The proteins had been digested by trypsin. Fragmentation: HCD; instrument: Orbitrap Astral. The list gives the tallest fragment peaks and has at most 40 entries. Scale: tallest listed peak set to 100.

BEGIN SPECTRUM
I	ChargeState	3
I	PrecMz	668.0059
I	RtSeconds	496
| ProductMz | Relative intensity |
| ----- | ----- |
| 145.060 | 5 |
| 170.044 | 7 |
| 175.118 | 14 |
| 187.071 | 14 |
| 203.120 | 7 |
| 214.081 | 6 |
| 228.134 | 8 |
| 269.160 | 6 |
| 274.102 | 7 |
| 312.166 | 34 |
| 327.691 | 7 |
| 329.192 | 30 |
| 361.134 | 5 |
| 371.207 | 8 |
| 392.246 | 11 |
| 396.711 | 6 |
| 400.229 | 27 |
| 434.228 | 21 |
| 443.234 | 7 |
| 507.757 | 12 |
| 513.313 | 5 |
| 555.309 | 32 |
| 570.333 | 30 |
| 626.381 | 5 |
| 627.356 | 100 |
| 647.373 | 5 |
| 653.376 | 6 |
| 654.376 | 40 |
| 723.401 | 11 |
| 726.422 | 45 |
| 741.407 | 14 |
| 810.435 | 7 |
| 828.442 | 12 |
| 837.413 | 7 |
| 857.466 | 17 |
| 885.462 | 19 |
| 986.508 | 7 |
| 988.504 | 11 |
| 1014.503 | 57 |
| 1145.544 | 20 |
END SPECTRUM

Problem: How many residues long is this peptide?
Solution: The peptide has 17 residues.

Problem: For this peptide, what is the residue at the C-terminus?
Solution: Arginine (R).

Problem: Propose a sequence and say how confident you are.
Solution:
1. [TMTpro]-SYVSSGEMMVGGLAPGR | confident

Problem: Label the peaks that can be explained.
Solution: 175.118 (y1 +R), 329.192 (y3 +PG), 400.229 (y4 +A), 513.313 (y5 +L), 570.333 (y6 +G), 627.356 (y7 +G), 726.422 (y8 +V), 857.466 (y9 +M), 988.504 (y10 +M), 392.246 (b1 +[TMTpro]-S), 555.309 (b2 +Y), 654.376 (b3 +V), 741.407 (b4 +S), 828.442 (b5 +S), 885.462 (b6 +G), 1014.503 (b7 +E), 1145.544 (b8 +M), 312.166 (y3-NH3), 723.401 (b4-H2O), 810.435 (b5-H2O), 626.381 (a3), 986.508 (a7), 145.060 (int. SG), 187.071 (int. GE), 228.134 (int. GGL), 274.102 (int. SGE), 361.134 (int. SSGE)